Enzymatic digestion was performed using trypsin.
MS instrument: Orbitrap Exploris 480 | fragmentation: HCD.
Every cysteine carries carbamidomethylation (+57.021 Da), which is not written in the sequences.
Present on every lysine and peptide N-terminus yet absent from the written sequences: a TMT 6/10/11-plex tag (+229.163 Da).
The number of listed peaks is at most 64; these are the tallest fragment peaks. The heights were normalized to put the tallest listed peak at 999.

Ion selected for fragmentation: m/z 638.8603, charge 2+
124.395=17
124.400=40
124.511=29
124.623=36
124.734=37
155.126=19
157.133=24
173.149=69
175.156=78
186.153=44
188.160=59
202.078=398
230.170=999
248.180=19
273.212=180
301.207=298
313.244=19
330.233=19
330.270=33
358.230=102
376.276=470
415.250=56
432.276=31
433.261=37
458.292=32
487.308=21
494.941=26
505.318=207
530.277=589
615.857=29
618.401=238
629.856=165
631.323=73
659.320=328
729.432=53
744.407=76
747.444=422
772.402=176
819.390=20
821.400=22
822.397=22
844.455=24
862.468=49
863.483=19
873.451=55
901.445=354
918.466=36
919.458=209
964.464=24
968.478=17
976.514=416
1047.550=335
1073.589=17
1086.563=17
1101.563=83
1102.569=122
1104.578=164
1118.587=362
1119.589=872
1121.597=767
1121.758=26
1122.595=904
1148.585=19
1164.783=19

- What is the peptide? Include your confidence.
  AGGDELEK, probability 0.99

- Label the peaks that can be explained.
  230.170 (tag ion) | 273.212 (a1) | 301.207 (b1) | 330.233 (a2) | 358.230 (b2) | 376.276 (y1) | 415.250 (b3) | 487.308 (y2-H2O) | 505.318 (y2) | 530.277 (b4) | 618.401 (y3) | 629.856 (precursor-H2O 2+) | 631.323 (a5) | 659.320 (b5) | 729.432 (y4-H2O) | 744.407 (a6) | 747.444 (y4) | 772.402 (b6) | 844.455 (y5-H2O) | 862.468 (y5) | 873.451 (a7) | 901.445 (b7) | 976.514 (y7)